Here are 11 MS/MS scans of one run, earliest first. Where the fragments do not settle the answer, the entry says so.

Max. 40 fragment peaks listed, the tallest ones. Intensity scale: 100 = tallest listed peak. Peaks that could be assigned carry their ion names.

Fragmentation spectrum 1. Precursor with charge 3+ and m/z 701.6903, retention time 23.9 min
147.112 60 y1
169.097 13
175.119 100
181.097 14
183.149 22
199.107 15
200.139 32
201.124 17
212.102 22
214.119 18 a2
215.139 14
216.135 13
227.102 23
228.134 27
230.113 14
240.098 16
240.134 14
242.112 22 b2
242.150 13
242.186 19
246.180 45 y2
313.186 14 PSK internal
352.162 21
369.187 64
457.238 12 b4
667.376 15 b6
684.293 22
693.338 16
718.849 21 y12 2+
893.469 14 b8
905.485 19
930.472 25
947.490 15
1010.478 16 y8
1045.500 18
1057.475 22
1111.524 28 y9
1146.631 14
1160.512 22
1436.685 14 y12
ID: (+57.02)-SPSKPLPEVTDEYKNDVK - doubtful, 35%

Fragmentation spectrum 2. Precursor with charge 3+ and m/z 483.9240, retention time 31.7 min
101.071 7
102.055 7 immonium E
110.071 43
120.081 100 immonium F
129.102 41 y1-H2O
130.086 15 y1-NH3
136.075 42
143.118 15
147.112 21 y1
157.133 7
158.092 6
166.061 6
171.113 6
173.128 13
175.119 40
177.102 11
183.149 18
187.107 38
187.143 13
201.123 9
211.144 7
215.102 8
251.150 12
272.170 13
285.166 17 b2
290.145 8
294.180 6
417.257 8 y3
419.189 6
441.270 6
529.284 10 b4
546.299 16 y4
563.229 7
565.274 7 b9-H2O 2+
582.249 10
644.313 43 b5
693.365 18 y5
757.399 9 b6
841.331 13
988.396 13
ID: (+57.02)-RAPFDLFENRK - leaning, 65%

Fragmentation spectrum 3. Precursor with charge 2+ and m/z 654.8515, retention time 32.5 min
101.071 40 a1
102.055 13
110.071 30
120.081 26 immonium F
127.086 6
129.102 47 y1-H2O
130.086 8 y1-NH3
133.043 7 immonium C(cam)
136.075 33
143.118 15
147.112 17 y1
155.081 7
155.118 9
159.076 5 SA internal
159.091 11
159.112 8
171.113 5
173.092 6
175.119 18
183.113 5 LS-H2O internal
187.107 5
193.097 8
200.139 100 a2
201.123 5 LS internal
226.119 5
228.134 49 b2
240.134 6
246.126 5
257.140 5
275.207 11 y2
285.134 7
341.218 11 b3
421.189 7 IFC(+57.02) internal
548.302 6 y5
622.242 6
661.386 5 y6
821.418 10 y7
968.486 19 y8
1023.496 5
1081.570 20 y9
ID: (+57.02)-AVIFC(+57.02)LSADKK - leaning, 65%

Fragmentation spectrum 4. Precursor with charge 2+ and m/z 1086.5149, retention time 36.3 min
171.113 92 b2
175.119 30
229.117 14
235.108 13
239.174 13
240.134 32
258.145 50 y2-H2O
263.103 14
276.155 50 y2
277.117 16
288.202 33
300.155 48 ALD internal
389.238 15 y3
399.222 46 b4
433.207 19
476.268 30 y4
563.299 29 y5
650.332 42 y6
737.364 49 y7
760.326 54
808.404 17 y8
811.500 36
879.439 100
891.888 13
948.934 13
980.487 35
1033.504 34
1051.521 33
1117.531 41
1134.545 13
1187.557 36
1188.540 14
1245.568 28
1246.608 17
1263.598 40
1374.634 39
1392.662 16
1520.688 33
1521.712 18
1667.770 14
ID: VALDFEQEMAMVASSSSLEK - fairly confident, 90%
Formula: C92H150N22O34S2
Mass error: +1.2 ppm
Share of listed intensity explained: 37%
Protein match: POTE ankyrin domain family member J (POTEJ, P0CG39)

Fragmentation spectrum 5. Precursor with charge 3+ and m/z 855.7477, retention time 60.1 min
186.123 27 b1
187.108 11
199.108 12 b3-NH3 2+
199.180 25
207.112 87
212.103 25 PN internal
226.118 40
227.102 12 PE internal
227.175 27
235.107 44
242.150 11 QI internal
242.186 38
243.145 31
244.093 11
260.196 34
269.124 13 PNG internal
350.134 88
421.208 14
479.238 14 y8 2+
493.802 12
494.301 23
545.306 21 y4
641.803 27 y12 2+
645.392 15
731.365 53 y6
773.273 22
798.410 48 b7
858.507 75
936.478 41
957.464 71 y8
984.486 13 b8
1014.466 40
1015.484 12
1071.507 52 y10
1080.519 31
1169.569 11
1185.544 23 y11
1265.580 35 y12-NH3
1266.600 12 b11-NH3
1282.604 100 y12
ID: (+57.02)-KIDAAQNWLADPNGGPEGEEQIR - doubtful, 35%

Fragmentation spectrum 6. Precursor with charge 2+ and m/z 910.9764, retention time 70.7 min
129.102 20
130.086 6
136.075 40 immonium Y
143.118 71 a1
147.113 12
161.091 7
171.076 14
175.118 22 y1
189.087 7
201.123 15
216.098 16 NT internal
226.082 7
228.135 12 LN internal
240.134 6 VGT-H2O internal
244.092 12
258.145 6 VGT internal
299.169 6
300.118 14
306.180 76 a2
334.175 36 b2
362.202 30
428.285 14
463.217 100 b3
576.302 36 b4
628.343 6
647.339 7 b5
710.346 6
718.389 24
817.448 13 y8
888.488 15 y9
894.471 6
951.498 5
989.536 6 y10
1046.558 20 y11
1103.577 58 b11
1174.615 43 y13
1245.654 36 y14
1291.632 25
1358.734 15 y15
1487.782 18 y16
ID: (+57.02)-IYELAAGGTAVGTGLNTR - leaning, 70%

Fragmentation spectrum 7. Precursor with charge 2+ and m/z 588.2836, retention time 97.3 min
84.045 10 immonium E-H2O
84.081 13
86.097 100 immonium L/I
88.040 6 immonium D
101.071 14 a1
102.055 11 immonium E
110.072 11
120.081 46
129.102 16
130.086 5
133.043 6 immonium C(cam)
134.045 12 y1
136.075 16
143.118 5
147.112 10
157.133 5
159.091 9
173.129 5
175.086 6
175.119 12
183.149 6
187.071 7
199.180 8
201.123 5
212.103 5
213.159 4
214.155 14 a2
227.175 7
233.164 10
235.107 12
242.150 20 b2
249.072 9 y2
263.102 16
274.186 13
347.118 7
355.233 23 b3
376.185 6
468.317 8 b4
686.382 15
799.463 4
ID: (+57.02)-ALLLLC(+57.02)GEDD - leaning, 70%

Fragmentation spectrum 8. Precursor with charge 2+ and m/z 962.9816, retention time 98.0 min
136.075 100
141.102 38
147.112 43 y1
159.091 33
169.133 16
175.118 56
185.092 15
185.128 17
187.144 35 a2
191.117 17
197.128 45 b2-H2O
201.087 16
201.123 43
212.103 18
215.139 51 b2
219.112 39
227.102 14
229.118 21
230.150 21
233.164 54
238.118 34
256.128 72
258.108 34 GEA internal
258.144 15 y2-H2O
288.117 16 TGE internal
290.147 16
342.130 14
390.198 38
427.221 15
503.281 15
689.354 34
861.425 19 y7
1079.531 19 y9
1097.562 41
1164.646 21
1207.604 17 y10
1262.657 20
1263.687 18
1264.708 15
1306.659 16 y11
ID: ITGEAFVQFASQE(+57.02)LAEK - doubtful, 35%

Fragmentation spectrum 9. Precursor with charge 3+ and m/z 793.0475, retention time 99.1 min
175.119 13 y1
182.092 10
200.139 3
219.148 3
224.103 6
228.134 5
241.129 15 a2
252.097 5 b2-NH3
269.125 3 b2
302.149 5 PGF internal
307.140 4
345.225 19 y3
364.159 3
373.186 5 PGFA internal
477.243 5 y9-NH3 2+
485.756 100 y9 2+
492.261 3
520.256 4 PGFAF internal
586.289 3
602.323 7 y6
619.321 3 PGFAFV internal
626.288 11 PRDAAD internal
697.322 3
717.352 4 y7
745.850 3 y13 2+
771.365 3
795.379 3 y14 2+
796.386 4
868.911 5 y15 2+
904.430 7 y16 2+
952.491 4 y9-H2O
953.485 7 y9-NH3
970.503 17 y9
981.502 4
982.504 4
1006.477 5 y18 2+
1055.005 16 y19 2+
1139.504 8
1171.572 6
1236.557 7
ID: (+57.02)-NPPGFAFVEFEDPRDAADAVR - leaning, 70%

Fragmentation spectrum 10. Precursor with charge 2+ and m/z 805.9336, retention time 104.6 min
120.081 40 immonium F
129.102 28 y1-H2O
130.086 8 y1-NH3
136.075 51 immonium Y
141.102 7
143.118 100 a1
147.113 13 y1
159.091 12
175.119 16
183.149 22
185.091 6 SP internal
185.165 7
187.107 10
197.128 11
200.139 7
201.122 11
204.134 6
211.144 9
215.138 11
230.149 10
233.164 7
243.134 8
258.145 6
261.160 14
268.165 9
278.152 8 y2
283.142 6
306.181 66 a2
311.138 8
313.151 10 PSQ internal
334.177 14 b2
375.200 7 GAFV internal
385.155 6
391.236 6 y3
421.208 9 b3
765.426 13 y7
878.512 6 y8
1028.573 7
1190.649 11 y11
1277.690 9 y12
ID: (+57.02)-LYSPSQIGAFVLMK - leaning, 70%

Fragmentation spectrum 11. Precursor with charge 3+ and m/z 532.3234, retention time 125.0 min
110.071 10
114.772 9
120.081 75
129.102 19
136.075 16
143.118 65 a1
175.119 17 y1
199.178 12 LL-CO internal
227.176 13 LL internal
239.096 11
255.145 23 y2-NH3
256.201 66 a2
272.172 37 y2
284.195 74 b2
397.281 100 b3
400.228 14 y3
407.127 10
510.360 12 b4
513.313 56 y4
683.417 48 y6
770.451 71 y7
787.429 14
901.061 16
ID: (+57.02)-LLLLESVSGLLQPR - leaning, 70%

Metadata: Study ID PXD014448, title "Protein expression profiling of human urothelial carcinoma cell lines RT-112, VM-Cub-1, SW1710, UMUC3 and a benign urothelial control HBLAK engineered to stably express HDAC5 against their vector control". The sample analysed here came from Homo sapiens. Recorded for this sample: strain: UM-UC-3; material: cultured cells; genotype: empty vector control; health: urothelial carcinoma; medium: DMEM GlutaMAX with 10% fetal calf serum. The proteins had been digested by trypsin. Note that the data were acquired on Q Exactive with HCD fragmentation.